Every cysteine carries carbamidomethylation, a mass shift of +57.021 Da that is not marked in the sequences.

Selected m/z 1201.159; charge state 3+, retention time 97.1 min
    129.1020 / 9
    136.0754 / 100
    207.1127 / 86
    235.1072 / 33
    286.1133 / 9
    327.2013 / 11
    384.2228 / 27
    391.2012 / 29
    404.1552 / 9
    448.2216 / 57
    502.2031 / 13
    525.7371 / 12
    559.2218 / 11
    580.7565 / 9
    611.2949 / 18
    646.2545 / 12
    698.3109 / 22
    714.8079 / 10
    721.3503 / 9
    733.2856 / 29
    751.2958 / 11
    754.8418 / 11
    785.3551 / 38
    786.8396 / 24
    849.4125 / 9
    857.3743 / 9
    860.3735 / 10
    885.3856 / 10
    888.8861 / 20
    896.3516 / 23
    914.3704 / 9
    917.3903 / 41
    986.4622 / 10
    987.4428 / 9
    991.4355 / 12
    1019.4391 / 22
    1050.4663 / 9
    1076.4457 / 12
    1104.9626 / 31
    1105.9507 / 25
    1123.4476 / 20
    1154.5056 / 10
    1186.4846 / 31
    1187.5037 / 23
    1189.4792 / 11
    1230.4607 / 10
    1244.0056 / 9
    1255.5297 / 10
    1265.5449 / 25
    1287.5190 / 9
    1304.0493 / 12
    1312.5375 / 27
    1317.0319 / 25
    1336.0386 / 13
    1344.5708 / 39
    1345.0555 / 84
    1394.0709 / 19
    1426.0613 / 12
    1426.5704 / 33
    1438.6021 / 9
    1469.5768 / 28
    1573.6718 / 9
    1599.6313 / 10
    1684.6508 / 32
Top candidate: AYGGGGGGSSYGGSDYGNGFGGFGSYSQHQSSYGPM(ox)K - high, 99%
Chemical formula: C155H209N43O56S
Bond coverage: 23 of 36
Protein: Heterogeneous nuclear ribonucleoprotein A0 (HNRNPA0, Q13151)
Protein's organism: Homo sapiens
Measured neutral mass: 3600.455 Da
Fragment annotation: y3 +PM(ox)K at 391.2012 | y4 +G at 448.2216 | y5 +Y at 611.2949 | y6 +S at 698.3109 | y7 +S at 785.3551 | y9 +HQ at 1050.4663 | y9(2+) at 525.7371 | y11 +SQ at 1265.5449 | y12(2+) +Y at 714.8079 | y14(2+) +GS at 786.8396 | y15(2+) +F at 860.3735 | y16(2+) +G at 888.8861 | y17(2+) +G at 917.3903 | y19(2+) +GF at 1019.4391 | y20(2+) +N at 1076.4457 | y21(2+) +G at 1104.9626 | y22(2+) +Y at 1186.4846 | y23(2+) +D at 1244.0056 | y24(2+) +S at 1287.5190 | y26(2+) +GG at 1344.5708 | y27(2+) +Y at 1426.0613 | y28(2+) +S at 1469.5768 | b2 +AY at 235.1072 | b10 at 751.2958 | b11 +Y at 914.3704 | b15 at 1230.4607 | b29(2+) at 1345.0555 | y1-H2O at 129.1020 | y3-CH4SO at 327.2013 | y4-CH4SO at 384.2228 | y7-CH4SO at 721.3503 | y8-CH4SO at 849.4125 | y9-CH4SO at 986.4622 | y10-H2O(2+) at 580.7565 | y14-CH4SO(2+) at 754.8418 | y19-CH4SO(2+) at 987.4428 | y22-CH4SO(2+) at 1154.5056 | y24-CH4SO(2+) at 1255.5297 | b7-H2O at 502.2031 | b8-H2O at 559.2218 | b9-H2O at 646.2545 | b10-H2O at 733.2856 | b11-H2O at 896.3516 | b29-H2O(2+) at 1336.0386 | a2 at 207.1127 | imm. Y at 136.0754 | y27(2+) iso1 at 1426.5704

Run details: The sample is from Homo sapiens. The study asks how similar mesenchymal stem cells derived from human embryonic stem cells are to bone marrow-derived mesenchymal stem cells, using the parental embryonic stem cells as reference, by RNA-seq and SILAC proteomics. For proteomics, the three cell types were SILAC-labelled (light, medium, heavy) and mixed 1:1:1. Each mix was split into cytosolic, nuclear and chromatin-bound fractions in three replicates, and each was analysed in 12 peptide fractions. Sample conditions: material: cultured cells; method: SILAC triplex (light, medium, heavy), Q Exactive HCD DDA; mixed cell types: embryonic stem cells, embryonic stem cell-derived MSC, bone marrow-derived MSC; extract: chromatin-bound protein fraction; fraction: 8. Fragmentation by HCD.